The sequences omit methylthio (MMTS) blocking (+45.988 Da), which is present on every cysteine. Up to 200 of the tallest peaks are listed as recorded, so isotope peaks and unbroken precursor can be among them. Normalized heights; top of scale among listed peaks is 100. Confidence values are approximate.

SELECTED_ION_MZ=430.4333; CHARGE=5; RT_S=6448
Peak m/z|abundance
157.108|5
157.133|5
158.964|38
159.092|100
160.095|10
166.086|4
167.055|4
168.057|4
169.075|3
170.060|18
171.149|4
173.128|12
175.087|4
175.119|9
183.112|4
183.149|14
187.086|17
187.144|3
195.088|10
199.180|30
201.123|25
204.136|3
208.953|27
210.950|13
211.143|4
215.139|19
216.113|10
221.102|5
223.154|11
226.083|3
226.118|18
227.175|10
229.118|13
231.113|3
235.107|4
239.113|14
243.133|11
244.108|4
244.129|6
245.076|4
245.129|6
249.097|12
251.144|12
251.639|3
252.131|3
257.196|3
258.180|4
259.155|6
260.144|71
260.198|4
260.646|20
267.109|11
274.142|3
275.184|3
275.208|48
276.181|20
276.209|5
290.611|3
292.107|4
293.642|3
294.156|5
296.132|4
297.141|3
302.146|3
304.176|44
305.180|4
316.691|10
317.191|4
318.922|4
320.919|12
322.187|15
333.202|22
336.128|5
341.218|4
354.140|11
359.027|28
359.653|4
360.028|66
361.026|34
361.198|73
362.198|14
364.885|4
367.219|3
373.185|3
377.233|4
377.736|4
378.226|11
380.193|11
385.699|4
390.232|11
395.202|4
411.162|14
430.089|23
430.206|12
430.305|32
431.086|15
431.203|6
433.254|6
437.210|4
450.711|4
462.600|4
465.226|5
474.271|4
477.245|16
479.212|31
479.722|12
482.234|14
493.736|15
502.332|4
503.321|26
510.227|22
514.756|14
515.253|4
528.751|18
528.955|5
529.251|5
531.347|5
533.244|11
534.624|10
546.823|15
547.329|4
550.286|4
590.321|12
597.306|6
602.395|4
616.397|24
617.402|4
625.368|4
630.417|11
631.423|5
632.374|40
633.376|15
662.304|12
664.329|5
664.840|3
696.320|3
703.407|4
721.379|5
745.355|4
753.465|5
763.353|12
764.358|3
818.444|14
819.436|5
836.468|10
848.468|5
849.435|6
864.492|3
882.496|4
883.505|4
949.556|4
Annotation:
275.208,y2
390.232,y3
503.321,y4
616.397,y5
753.465,y6
377.233,y6(2+)
882.496,y7
546.823,y9(2+)
364.885,y9(3+)
462.600,y12(3+)
534.624,y14(3+)
304.176,b2
361.198,b3
274.142,b4(2+)
662.304,b5
763.353,b6
450.711,b7(2+)
479.212,b8(2+)
528.751,b9(2+)
257.196,y2-H2O
258.180,y2-NH3
864.492,y7-H2O
276.181,a2
333.202,a3
294.156,HGV internal
296.132,THG internal
336.128,DTH-H2O internal
354.140,DTH internal
380.193,IEH internal
395.202,THGV internal
411.162,DTHG internal
477.245,PIEH internal
159.092,imm. W
160.095,imm. W M+1
276.209,y2 M+1
305.180,b2 M+1
362.198,b3 M+1
529.251,b9(2+) M+1
547.329,y9(2+) M+1
617.402,y5 M+1
764.358,b6 M+1
883.505,y7 M+1
Interpretation: RFGWDTHGVPIEHIIDKK
Assignment confidence: near certain, 99%
PTMs: none
Molecular formula: C99H150N28O26
Precursor mass error: +1.2 ppm
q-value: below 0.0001
Protein match: Isoleucine--tRNA ligase, cytoplasmic (ILS1, P09436)
Taxon: Saccharomyces cerevisiae
Observed mass: 2147.130 Da
Order taken from the database: R1-F2, P10-I11

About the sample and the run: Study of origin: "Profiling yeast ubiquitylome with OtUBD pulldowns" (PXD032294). Material from Saccharomyces cerevisiae was analysed. Experimental condition: material: whole cell lysate, affinity pulldown eluate; medium: YPD; time: mid-exponential phase. The protease here was trypsin. The instrument used was Q Exactive.